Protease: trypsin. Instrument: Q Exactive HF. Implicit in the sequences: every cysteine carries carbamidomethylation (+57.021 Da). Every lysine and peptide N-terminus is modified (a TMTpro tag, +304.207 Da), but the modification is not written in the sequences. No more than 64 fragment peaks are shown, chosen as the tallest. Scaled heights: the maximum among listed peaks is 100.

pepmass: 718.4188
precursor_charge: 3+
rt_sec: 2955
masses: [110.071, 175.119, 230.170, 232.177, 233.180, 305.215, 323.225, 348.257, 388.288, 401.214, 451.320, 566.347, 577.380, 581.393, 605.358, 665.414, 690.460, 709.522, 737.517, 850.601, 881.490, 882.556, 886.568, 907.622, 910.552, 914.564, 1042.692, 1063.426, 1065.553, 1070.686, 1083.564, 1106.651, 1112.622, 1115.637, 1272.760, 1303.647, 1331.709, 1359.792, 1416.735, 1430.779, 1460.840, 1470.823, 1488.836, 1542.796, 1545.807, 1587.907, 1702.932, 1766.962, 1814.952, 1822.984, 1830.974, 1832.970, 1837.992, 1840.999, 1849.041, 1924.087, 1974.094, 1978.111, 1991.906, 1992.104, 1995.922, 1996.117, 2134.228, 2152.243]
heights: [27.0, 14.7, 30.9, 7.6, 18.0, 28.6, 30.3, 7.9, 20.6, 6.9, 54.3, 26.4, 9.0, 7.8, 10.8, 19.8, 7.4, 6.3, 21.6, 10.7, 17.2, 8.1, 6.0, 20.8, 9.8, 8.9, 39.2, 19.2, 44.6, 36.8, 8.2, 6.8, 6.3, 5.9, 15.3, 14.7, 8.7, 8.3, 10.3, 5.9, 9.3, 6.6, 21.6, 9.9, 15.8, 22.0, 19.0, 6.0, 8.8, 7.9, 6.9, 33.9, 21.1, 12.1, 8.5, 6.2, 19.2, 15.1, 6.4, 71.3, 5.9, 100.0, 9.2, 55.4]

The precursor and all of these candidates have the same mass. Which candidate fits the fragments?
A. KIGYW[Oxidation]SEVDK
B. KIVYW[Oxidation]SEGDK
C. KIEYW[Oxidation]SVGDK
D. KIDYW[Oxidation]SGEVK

KIGYW[Oxidation]SEVDK (A).

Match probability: 0.90
Peak assignments:
| m/z | ion |
|---|---|
| 305.22 | tag ion |
| 451.32 | y1 |
| 566.35 | y2 |
| 665.41 | y3 |
| 709.52 | a1 |
| 737.52 | b1 |
| 850.60 | b2 |
| 881.49 | y5 |
| 907.62 | b3 |
| 1042.69 | a4 |
| 1065.55 | y6-H2O |
| 1070.69 | b4 |
| 1083.56 | y6 |
| 1272.76 | b5 |
| 1303.65 | y8 |
| 1359.79 | b6 |
| 1416.74 | y9 |
| 1460.84 | a7 |
| 1470.82 | b7-H2O |
| 1488.84 | b7 |
| 1587.91 | b8 |
| 1702.93 | b9 |